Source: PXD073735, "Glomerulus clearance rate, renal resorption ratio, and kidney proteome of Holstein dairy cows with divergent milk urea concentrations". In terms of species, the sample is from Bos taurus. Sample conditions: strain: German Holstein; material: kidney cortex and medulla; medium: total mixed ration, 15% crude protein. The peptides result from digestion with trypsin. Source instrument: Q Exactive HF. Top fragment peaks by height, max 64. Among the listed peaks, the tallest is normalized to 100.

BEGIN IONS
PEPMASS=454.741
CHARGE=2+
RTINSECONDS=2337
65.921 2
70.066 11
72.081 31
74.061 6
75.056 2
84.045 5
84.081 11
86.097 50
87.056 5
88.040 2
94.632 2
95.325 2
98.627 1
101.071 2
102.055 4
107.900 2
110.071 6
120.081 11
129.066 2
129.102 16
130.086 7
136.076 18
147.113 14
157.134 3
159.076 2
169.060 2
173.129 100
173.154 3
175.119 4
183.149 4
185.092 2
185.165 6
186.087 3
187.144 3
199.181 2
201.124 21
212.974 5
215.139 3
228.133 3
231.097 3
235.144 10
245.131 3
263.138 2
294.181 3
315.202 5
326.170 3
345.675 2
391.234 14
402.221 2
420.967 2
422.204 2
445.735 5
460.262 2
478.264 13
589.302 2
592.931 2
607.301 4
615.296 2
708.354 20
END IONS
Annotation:
147.11 y1
294.18 y2
391.23 y3
478.26 y4
607.30 y5
708.35 y6
201.12 b2
615.30 b6
129.10 y1-H2O
130.09 y1-NH3
460.26 y4-H2O
589.30 y5-H2O
345.68 y6-H2O++
402.22 y7-H2O++
173.13 a2
445.74 precursor-H2O++
185.09 int(SP)
187.14 int(LT-CO)
215.14 int(LT)
231.10 int(TE)
70.07 Imm-P
74.06 Imm-T
84.05 Imm-E-H2O
84.08 Imm-K-NH3
86.10 Imm-L/I
102.06 Imm-E
120.08 Imm-F
Peptide call: SLTESPFK
Reliability: almost certain
Explained intensity: 70%; Bonds covered: 6 of 7; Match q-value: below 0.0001; Protein: Nuclear pore complex protein Nup98-Nup96 (NUP98, E1BCV4); Location: 1170-1177